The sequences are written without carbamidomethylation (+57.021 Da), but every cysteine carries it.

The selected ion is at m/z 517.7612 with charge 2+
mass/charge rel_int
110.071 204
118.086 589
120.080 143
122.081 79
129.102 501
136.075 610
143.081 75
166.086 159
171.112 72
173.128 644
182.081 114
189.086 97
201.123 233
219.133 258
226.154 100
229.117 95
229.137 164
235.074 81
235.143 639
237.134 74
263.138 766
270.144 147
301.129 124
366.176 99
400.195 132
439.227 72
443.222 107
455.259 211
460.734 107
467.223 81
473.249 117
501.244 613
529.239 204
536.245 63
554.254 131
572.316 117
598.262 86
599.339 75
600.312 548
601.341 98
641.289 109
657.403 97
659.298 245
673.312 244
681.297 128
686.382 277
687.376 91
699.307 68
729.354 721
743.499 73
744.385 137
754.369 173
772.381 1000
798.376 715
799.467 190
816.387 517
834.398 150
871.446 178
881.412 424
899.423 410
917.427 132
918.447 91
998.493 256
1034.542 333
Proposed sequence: SLYHVESTV [0.99]
Mods: none | Calculated monoisotopic mass: 1033.5080 Da | Precursor error: -0.2 ppm | Share of listed intensity explained: 47% | Cleavages seen: 6 of 8 | Source protein: GATOR2 complex protein MIOS (MIOS, Q9NXC5) | Position in protein: 26-34 | Order not fixed by the main ion series: S1-L2, Y3-H4
Assignments: 729.354 b6; 798.376 b7-H2O; 173.128 a2; 501.244 b4; 136.075 Y immonium; 118.086 y1; 600.312 b5; 816.387 b7; 899.423 b8-H2O; 219.133 y2; 201.123 b2; 529.239 int. YHVE; 110.071 H immonium; 834.398 y7; 917.427 b8; 400.195 int. YHV; 301.129 int. YH; 473.249 a4; 572.316 a5; 366.176 int. HVE; 189.086 int. ST; 229.117 int. VE; 237.134 int. HV

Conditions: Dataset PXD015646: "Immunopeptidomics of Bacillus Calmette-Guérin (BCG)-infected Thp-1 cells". The sample: organism: Homo sapiens infected with Mycobacterium bovis BCG; strain: THP-1; material: macrophage-like cells (PMA-differentiated); treatment: infection with BCG-GFP; extract: HLA class I-bound peptides (W6/32 immunoprecipitation); fraction: pooled odd HPLC fractions. The peptides were measured without protease digestion. The peptides were measured on Orbitrap Fusion Lumos.